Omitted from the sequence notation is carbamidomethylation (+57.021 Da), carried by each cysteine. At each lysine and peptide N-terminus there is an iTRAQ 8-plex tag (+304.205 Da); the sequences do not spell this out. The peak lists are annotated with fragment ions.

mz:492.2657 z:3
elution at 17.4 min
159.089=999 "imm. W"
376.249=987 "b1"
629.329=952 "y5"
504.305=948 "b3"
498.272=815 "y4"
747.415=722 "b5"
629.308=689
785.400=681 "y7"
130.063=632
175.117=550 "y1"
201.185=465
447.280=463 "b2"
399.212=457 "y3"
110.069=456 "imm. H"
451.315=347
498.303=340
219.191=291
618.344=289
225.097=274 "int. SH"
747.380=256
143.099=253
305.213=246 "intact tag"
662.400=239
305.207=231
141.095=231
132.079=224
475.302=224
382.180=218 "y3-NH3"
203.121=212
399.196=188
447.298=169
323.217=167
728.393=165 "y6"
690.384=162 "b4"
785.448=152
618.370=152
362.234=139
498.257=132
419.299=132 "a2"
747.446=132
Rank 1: AAGWGVMVSHR - 99%
Intensity explained: 60% | Bonds covered: 9 of 10 | Order not shown by the fragments: S9-H10

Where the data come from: Organism of origin: Arachis hypogaea. The sample: run type: fraction series; material: shell; extract: high-pH reversed-phase peptide fraction; itraq channels: mixed treatment conditions. The peptides result from digestion with trypsin. Spectra from TripleTOF 5600.